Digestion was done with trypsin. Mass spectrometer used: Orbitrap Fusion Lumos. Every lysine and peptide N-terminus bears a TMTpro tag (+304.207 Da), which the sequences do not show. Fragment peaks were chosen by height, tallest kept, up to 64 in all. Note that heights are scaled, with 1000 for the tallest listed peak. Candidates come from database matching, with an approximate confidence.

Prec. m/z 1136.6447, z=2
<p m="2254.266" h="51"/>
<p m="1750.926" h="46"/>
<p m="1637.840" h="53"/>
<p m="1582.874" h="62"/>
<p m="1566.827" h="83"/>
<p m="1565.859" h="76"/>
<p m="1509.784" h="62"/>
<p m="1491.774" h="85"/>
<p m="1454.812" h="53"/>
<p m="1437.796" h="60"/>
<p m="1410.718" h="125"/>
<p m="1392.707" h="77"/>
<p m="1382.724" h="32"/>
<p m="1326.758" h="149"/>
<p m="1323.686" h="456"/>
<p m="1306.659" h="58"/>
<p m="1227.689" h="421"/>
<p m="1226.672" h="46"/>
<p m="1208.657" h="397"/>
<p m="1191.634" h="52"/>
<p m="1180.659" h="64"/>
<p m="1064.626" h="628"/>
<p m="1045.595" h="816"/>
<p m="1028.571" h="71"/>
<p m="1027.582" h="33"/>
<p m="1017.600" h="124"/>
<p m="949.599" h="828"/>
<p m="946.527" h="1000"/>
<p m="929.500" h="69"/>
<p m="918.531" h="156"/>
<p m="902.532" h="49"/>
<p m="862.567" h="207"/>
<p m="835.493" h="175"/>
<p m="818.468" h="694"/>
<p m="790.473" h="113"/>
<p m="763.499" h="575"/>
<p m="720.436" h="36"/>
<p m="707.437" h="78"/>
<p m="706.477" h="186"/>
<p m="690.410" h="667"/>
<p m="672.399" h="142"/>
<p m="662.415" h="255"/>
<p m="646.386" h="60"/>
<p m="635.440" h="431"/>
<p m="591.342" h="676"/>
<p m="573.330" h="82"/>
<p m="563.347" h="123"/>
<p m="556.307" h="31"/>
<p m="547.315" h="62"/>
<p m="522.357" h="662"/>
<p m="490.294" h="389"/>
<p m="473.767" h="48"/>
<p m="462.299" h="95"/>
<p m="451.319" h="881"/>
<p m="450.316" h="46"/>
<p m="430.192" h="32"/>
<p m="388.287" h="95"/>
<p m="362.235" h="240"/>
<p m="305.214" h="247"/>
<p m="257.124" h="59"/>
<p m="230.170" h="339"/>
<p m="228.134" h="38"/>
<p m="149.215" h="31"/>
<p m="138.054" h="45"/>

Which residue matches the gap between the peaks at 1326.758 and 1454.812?
They sit 128.054 apart, and that matches glutamine (Q) (residue mass 128.059).

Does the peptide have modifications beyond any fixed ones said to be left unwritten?
Yes, namely deamidation on N9.

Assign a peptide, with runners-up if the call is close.
GQTVQQVYN(+0.98)SVGALAK (prob. 99%)

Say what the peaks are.
228.134 is internal VQ | 257.124 is internal QQ | 305.214 is intact tag | 362.235 is b1 | 451.319 is y1 | 462.299 is a2 | 490.294 is b2 | 522.357 is y2 | 563.347 is a3 | 573.330 is b3-H2O | 591.342 is b3 | 635.440 is y3 | 662.415 is a4 | 672.399 is b4-H2O | 690.410 is b4 | 706.477 is y4 | 763.499 is y5 | 790.473 is a5 | 818.468 is b5 | 862.567 is y6 | 918.531 is a6 | 929.500 is b6-NH3 | 946.527 is b6 | 949.599 is y7 | 1017.600 is a7 | 1027.582 is b7-H2O | 1028.571 is b7-NH3 | 1045.595 is b7 | 1064.626 is y8 | 1180.659 is a8 | 1191.634 is b8-NH3 | 1208.657 is b8 | 1227.689 is y9 | 1306.659 is b9-NH3 | 1323.686 is b9 | 1326.758 is y10 | 1382.724 is a10 | 1392.707 is b10-H2O | 1410.718 is b10 | 1437.796 is y11-NH3 | 1454.812 is y11 | 1491.774 is b11-H2O | 1509.784 is b11 | 1565.859 is y12-NH3 | 1582.874 is y12 | 1637.840 is b13 | 1750.926 is b14

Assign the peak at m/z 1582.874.
The ion observed at m/z 1582.874 is y12. It represents the last 12 residues (QQVYNSVGALAK), charge 1+.

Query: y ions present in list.
y1, y2, y3, y4, y5, y6, y7, y8, y9, y10, y11 and y12.